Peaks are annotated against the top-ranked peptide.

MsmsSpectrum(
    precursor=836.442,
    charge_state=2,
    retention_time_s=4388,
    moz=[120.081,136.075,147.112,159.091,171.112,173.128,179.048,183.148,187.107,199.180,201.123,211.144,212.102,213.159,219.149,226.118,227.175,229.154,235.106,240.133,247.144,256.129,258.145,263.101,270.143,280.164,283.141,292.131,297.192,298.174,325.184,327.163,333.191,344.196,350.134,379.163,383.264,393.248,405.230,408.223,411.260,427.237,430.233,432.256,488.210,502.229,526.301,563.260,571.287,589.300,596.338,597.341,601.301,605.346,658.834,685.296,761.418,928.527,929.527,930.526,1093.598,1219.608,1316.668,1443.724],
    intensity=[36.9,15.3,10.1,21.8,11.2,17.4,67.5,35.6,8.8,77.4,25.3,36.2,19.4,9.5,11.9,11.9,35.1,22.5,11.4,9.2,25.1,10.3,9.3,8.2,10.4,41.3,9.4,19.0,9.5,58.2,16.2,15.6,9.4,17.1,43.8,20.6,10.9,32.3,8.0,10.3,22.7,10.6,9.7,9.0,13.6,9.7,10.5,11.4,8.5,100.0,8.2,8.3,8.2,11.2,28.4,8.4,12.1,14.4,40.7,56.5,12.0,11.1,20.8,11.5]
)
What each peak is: 147.112 (y1), 432.256 (y3), 761.418 (y6), 1219.608 (y10), 1316.668 (y11), 658.834 (y11++), 227.175 (b2), 229.154 (y2-NH3), 601.301 (y10-H2O++), 199.180 (a2), 159.091 (immonium W)
Shortlist:
- LLEPGC[Carbamidomethyl]QLESLWVK 0.75
- none of these 0.25
Precursor neutral mass: 1670.869 Da

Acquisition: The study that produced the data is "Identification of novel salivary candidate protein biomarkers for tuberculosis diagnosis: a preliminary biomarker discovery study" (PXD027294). The specimen is from Homo sapiens. Experimental condition: material: saliva. Enzymatic digestion was performed using trypsin. Fragmentation: HCD; instrument: Q Exactive.